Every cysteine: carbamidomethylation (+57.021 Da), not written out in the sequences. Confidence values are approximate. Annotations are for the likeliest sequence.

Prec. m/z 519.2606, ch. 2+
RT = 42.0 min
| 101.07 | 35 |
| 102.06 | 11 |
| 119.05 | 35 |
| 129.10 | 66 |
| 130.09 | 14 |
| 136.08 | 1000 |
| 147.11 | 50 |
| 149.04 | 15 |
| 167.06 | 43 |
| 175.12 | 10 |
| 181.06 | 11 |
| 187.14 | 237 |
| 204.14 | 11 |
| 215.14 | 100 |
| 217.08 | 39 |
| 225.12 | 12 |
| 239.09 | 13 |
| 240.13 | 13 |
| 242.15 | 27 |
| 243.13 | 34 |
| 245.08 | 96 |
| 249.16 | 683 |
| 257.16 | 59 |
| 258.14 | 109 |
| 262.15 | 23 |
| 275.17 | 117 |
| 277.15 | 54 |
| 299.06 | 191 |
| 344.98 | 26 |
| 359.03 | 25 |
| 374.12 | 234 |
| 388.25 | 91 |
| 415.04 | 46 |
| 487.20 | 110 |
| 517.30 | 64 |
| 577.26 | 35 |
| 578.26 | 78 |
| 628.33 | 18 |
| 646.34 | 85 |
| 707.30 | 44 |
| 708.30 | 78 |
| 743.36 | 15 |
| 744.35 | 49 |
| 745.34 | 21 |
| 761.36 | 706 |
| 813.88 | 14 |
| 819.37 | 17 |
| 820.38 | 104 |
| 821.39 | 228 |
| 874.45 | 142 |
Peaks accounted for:
136.08	imm Y
761.36	y6
249.16	a2
374.12	internal DEE
874.45	y7
275.17	y2
487.20	internal IDEE
258.14	y2-NH3
215.14	internal EL-CO
245.08	internal DE
388.25	y3
646.34	y5
129.10	y1-H2O
517.30	y4
257.16	y2-H2O
277.15	b2
147.11	y1
744.35	y6-NH3
217.08	internal DE-CO
101.07	imm Q
243.13	internal EL
242.15	internal LQ
745.34	b6-H2O
628.33	y5-H2O
743.36	y6-H2O
130.09	y1-NH3
225.12	internal EL-H2O
102.06	imm E
Matches:
* YIDEELQK: near certain
PTMs: none
Formula: C46H72N10O17
Calculated monoisotopic mass: 1036.5077 Da
Precursor error: -1.0 ppm
Explained intensity: 76%
Bond coverage: 7 of 7
Source protein: MIP05510p (CG12973, Q9VP43)
Organism: Drosophila melanogaster
Measured neutral mass: 1036.507 Da

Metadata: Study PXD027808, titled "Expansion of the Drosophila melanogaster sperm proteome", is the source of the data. Source species: Drosophila melanogaster. Proteins were cut into peptides with trypsin. Instrument = Q Exactive.